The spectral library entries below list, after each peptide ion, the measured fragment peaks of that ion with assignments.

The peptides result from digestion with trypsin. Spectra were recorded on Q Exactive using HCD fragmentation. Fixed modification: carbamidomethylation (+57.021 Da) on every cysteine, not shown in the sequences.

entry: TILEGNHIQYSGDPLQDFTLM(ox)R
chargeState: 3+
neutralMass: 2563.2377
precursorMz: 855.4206
peaks:
  101.07: 155  # imm Q
  120.08: 96  # imm F
  136.08: 246  # imm Y
  147.11: 76
  157.13: 95
  173.13: 130
  175.12: 138  # y1
  183.15: 210  # int PL-CO
  185.13: 164
  186.12: 143
  187.14: 1000  # a2
  201.12: 313
  211.14: 125  # int PL
  215.14: 449  # b2
  229.12: 98
  234.14: 133
  263.11: 103
  268.17: 556
  286.18: 286
  299.17: 85
  301.50: 90
  322.16: 78  # y2
  339.20: 104
  367.24: 258
  386.21: 157
  536.29: 134  # y4
  568.79: 353  # y9^2
  572.30: 145
  638.35: 96
  662.32: 82
  662.82: 246
  664.34: 111
  683.35: 161  # y5
  733.36: 78
  734.38: 189  # y6-CH4SO
  765.39: 111  # b7
  792.40: 93
  798.38: 326  # y6
  862.45: 197  # y7-CH4SO
  878.48: 121  # b8
  914.46: 76
  926.44: 369  # y7
  927.46: 164
  985.46: 80
  999.53: 96
  1006.53: 202  # b9
  1039.53: 134  # y8
  1043.51: 93
  1072.58: 199  # y9-CH4SO
  1090.49: 88
  1091.50: 177
  1136.58: 294  # y9
  1143.56: 132  # y20-CH4SO^2
  1144.05: 108
  1169.58: 77
  1175.57: 180  # y20^2
  1176.56: 118
  1214.54: 218
  1283.52: 82
  1297.65: 127
  1323.63: 233
  1324.63: 695
  1368.68: 77
  1428.68: 427  # b13
Estimated confidence: 99%

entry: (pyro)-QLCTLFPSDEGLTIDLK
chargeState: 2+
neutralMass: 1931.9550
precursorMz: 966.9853
peaks:
  101.07: 30  # imm Q
  120.08: 57  # imm F
  129.10: 38  # y1-H2O
  130.09: 31  # y1-NH3
  131.95: 39
  133.04: 51  # imm C(cam)
  147.11: 65  # y1
  153.07: 64
  215.14: 34  # int TL
  218.15: 46
  242.15: 30
  260.20: 69  # y2
  299.17: 29
  327.17: 43
  351.17: 46
  375.22: 78  # y3
  377.18: 515
  385.15: 213  # b3
  388.25: 37
  395.19: 314
  429.16: 35  # int PSDE
  442.18: 70
  458.21: 49  # a4
  462.27: 43
  468.19: 619  # b4-H2O
  486.20: 484  # b4
  488.31: 42  # y4
  509.27: 49
  553.28: 52
  571.28: 71
  581.28: 460  # b5-H2O
  589.26: 35
  589.36: 97  # y5
  594.31: 50  # y11^2
  599.28: 175  # b5
  644.80: 28
  667.85: 36  # y12^2
  682.31: 86
  700.32: 53
  729.39: 46
  736.33: 29
  746.34: 28
  759.47: 69  # y7
  795.39: 54
  813.40: 36
  888.51: 69  # y8
  903.48: 80
  928.43: 157
  998.55: 35
  999.56: 40
  1003.54: 44  # y9
  1004.53: 87
  1041.51: 28
  1075.49: 57
  1090.56: 61  # y10
  1133.57: 40
  1139.44: 30
  1169.60: 57  # y11-H2O
  1187.62: 1000  # y11
  1234.62: 64
  1252.54: 32
  1316.68: 29  # y12-H2O
  1334.69: 337  # y12
  1404.73: 29
Estimated confidence: 99%

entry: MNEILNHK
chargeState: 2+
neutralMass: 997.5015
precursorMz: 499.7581
peaks:
  101.07: 511
  102.06: 296  # imm E
  104.05: 1000  # imm M
  110.07: 646  # imm H
  129.07: 388
  129.10: 662  # y1-H2O
  130.09: 564  # y1-NH3
  133.04: 224
  136.08: 292
  147.11: 933  # y1
  155.08: 370
  157.13: 162
  173.13: 142
  175.07: 139
  175.12: 332
  179.05: 160
  187.11: 608
  191.08: 122
  197.13: 110
  201.07: 241
  201.12: 175
  212.10: 126
  213.09: 128
  226.12: 179
  229.06: 182  # b2-NH3
  230.11: 115
  240.10: 319
  244.09: 209
  246.09: 373  # b2
  246.18: 302
  251.10: 378
  254.15: 193
  266.16: 130  # y2-H2O
  280.10: 119
  284.17: 278  # y2
  295.14: 555
  297.16: 138
  298.14: 116
  308.13: 110
  313.15: 347
  313.19: 180
  315.17: 374
  357.18: 144
  375.13: 296  # b3
  398.22: 238  # y3
  443.20: 116
  467.68: 206
  491.25: 111  # prec-NH3^2
  494.27: 113  # y4-NH3
  511.30: 417  # y4
  517.22: 168
  539.22: 150
  558.74: 313
  605.27: 115
  624.39: 329  # y5
  633.29: 190
  635.29: 291
  720.30: 239
  753.43: 368  # y6
  795.32: 122
  803.45: 111
  850.45: 143  # y7-NH3
  867.47: 355  # y7
  868.46: 137
Estimated confidence: 99%